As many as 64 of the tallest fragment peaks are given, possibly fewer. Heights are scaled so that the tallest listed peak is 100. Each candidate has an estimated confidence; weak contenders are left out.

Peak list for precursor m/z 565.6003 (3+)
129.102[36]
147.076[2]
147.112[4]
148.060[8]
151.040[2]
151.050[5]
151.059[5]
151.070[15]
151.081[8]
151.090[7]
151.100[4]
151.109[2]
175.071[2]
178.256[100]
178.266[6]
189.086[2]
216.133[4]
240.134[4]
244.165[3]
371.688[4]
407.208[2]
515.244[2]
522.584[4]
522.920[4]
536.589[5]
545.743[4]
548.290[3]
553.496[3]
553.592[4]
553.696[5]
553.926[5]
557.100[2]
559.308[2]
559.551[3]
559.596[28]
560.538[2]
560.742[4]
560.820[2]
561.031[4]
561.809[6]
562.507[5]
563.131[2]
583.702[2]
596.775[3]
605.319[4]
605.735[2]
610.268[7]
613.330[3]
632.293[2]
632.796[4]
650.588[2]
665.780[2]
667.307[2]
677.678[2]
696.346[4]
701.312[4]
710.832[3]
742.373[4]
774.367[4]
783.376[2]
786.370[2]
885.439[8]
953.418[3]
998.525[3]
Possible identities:
  SSEKAYSEAHEISKE (prob. 0.99)
Elemental formula: C71H111N19O29; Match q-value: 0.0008; Protein: 14-3-3 protein gamma (YWHAG, P61981); Order not fixed by the main ion series: S7-E8, I12-K14
Fragment matches: 147.076 is a2; 148.060 is y1; 175.071 is b2; 371.688 is y6^2; 407.208 is y7^2; 515.244 is y9^2; 536.589 is y14^3; 545.743 is b10^2; 559.596 is prec-H2O^3; 596.775 is y10^2; 605.319 is y5; 610.268 is b11^2; 632.293 is y11^2; 696.346 is y12^2; 701.312 is b13-H2O^2; 742.373 is y6; 774.367 is b14^2; 953.418 is b9

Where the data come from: The sample was taken from Homo sapiens. Sample details: material: brain tumor tissue; clinical group: medulloblastoma; extract: HLA class II immunoprecipitation (Tü39 and L243). Prep note: protease digestion skipped. The spectra come from Orbitrap Fusion Lumos, and fragmentation was by HCD.